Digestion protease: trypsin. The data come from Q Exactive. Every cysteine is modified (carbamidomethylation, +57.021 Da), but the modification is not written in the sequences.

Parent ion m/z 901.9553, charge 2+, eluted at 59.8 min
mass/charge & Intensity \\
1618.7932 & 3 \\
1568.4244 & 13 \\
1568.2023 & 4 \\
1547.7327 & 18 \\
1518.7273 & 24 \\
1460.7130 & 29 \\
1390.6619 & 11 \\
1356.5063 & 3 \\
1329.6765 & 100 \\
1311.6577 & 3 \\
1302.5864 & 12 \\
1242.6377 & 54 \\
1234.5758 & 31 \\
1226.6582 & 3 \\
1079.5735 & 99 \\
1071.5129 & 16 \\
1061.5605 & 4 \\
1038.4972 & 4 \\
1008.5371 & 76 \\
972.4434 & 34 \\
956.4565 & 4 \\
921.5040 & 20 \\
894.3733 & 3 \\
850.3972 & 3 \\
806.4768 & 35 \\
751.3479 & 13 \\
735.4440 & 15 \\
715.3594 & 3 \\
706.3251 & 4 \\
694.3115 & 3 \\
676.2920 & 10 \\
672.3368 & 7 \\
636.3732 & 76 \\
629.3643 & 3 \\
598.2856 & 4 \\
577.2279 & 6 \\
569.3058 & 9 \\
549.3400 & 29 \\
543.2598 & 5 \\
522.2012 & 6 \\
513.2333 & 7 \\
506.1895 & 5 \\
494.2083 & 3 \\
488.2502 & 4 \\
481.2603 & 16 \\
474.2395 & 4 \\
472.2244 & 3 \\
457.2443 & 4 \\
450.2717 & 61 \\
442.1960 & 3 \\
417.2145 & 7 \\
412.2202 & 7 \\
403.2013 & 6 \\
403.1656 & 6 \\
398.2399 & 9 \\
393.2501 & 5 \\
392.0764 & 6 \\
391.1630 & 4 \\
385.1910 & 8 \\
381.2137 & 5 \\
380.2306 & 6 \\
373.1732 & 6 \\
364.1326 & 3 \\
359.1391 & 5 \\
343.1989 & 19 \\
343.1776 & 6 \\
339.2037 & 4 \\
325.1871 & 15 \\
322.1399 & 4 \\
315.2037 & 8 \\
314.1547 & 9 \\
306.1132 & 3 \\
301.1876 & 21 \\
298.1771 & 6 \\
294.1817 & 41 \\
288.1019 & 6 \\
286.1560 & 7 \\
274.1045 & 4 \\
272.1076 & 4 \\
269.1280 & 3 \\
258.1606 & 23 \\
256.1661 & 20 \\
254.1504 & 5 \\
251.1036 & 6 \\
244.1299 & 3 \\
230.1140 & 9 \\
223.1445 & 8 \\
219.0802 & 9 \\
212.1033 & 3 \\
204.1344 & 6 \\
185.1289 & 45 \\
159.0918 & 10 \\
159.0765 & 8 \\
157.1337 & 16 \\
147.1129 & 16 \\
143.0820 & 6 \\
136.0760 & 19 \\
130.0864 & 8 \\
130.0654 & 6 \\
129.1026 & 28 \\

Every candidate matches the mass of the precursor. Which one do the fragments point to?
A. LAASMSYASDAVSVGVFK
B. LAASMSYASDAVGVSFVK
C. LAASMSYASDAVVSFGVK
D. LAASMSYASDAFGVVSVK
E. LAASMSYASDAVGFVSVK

A, sequence LAASMSYASDAVSVGVFK. Ion matches (b and y): 20 for A, 17 for B, 17 for C, 15 for D and 16 for E.

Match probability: 99%
Peak labels: {"1329.6765": "y13", "1079.5735": "y11", "636.3732": "y6", "1008.5371": "y10", "450.2717": "y4", "1242.6377": "y12", "185.1289": "b2", "294.1817": "y2", "806.4768": "y8", "549.3400": "y5", "1460.7130": "y14", "129.1026": "y1-18", "921.5040": "y9", "256.1661": "b3", "343.1989": "b4", "136.0760": "Imm-Y", "1547.7327": "y15", "157.1337": "a2", "147.1129": "y1", "325.1871": "b4-18", "735.4440": "y7", "219.0802": "int(SM)", "230.1140": "int(AAS)", "130.0864": "y1-17", "159.0765": "int(AS)", "315.2037": "a4", "373.1732": "int(SDAV)", "288.1019": "int(SMS-18)", "251.1036": "int(SY)", "143.0820": "int(AA)", "393.2501": "y3", "543.2598": "b6-18", "706.3251": "b7-18", "274.1045": "int(ASD)", "474.2395": "b5", "1061.5605": "y11-18", "322.1399": "int(SYA)", "1311.6577": "y13-18", "1618.7932": "y16", "212.1033": "int(AAS-18)", "244.1299": "int(SVG)", "306.1132": "int(SMS)"}